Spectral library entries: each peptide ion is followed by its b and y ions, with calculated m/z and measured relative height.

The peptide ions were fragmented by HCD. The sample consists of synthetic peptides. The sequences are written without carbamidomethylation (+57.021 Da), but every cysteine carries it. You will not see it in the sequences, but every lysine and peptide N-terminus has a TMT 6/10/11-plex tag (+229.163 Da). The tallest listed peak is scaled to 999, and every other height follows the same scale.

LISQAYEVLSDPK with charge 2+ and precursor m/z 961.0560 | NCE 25
343.254: 40 [b1]
376.276: 10 [y1]
456.338: 60 [b2]
473.328: 999 [y2]
543.370: 20 [b3]
588.355: 30 [y3]
671.429: 40 [b4]
675.387: 40 [y4]
742.466: 50 [b5]
788.472: 40 [y5]
887.540: 30 [y6]
905.529: 40 [b6]
1016.583: 20 [y7]
1034.572: 50 [b7]
1133.640: 60 [b8]
1179.646: 30 [y8]
1246.724: 50 [b9]
1250.683: 20 [y9]
1333.756: 20 [b10]
1448.783: 490 [b11]
1465.774: 30 [y11]
1578.858: 20 [y12]

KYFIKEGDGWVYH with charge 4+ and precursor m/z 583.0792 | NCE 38
156.077: 999 [y1]
294.218: 40 [b1++]
319.140: 170 [y2]
375.749: 30 [b2++]
418.208: 10 [y3]
449.284: 50 [b3++]
456.639: 30 [b5+++]
499.653: 40 [b6+++]
505.826: 20 [b4++]
518.660: 20 [b7+++]
557.002: 350 [b8+++]
576.010: 300 [b9+++]
587.428: 30 [b1]
638.036: 160 [b10+++]
671.059: 50 [b11+++]
684.455: 20 [b5++]
725.413: 10 [b12+++]
748.976: 20 [b6++]
835.000: 90 [b8++]
863.511: 160 [b9++]
897.560: 10 [b3]
956.550: 60 [b10++]
1006.085: 10 [b11++]

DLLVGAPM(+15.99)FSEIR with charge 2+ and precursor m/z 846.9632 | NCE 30
175.119: 320 [y1]
288.203: 559 [y2]
345.197: 669 [b1]
458.281: 599 [b2]
504.278: 60 [y4]
512.250: 40 [y9++]
571.365: 999 [b3]
651.346: 70 [y5]
670.434: 889 [b4]
727.455: 330 [b5]
798.492: 899 [b6]
895.434: 220 [y7]
966.471: 100 [y8]
1023.493: 400 [y9]
1042.580: 40 [b8]
1122.561: 260 [y10]
1235.645: 130 [y11]
1348.729: 110 [y12]
1405.724: 70 [b11]
1518.807: 60 [b12]

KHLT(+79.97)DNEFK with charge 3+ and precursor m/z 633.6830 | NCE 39
294.218: 220 [b1++]
362.747: 999 [b2++]
376.276: 989 [y1]
419.289: 440 [b3++]
523.344: 470 [y2]
587.428: 360 [b1]
652.387: 180 [y3]
724.487: 150 [b2]
766.430: 569 [y4]

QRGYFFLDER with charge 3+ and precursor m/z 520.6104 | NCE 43
120.081: 609 [immonium F]
175.119: 440 [y1]
257.669: 60 [b2++]
286.179: 30 [b3++]
304.162: 999 [y2]
358.229: 70 [b1]
367.711: 50 [b4++]
419.188: 50 [y3]
441.245: 110 [b5++]
514.779: 80 [b6++]
532.273: 50 [y4]
571.321: 30 [b7++]
628.835: 70 [b8++]
679.341: 70 [y5]
734.415: 10 [b4]
826.409: 20 [y6]
881.483: 20 [b5]
1028.552: 20 [b6]
1046.494: 10 [y8]

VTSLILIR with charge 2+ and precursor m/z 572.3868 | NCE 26
175.119: 999 [y1]
288.203: 50 [y2]
329.239: 450 [b1]
401.287: 40 [y3]
514.371: 30 [y4]
517.318: 40 [b3]
627.455: 30 [y5]
630.402: 140 [b4]
743.486: 360 [b5]
815.535: 340 [y7]
856.570: 420 [b6]
969.655: 300 [b7]

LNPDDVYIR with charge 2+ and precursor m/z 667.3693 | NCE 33
175.119: 739 [y1]
288.203: 60 [y2]
343.254: 509 [b1]
439.224: 10 [y7++]
451.266: 60 [y3]
457.297: 500 [b2]
550.335: 999 [y4]
554.350: 20 [b3]
665.362: 490 [y5]
669.377: 360 [b4]
780.389: 20 [y6]
784.404: 759 [b5]
877.441: 240 [y7]
883.472: 240 [b6]
991.484: 210 [y8]
1046.536: 210 [b7]
1159.620: 90 [b8]

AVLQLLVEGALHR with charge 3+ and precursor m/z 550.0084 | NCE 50
156.593: 10 [y2++]
175.119: 340 [y1]
301.207: 490 [b1]
312.178: 80 [y2]
400.276: 999 [b2]
425.262: 40 [y3]
496.299: 20 [y4]
513.360: 809 [b3]
553.320: 190 [y5]
641.418: 819 [b4]
682.363: 140 [y6]
754.502: 120 [b5]
781.432: 110 [y7]
867.586: 10 [b6]
894.516: 30 [y8]